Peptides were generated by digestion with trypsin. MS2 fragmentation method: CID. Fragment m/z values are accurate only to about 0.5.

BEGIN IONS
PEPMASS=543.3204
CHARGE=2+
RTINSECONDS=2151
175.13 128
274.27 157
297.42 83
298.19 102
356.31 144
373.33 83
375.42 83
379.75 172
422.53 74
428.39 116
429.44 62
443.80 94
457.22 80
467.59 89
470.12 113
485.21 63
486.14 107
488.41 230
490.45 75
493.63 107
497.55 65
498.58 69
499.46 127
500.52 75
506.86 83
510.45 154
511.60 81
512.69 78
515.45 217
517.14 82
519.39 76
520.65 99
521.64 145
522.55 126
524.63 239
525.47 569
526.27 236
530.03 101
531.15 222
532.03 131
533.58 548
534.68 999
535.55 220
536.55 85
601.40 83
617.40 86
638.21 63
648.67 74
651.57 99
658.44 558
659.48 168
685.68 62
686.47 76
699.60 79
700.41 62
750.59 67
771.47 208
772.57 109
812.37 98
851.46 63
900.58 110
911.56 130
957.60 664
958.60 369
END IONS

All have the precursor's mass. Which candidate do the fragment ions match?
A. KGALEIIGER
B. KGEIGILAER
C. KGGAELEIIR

Pick B, KGEIGILAER. Series b and y, matched ions: 5 for A, 12 for B and 8 for C.

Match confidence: firm, 99%
Explained peaks:
175.13	y1
298.19	b3-NH3
428.39	b4
485.21	b5
488.41	y4
534.68	parent-H2O^2
601.40	y5
658.44	y6
659.48	y6+i
771.47	y7
772.57	y7+i
900.58	y8
911.56	b9
957.60	y9
958.60	y9+i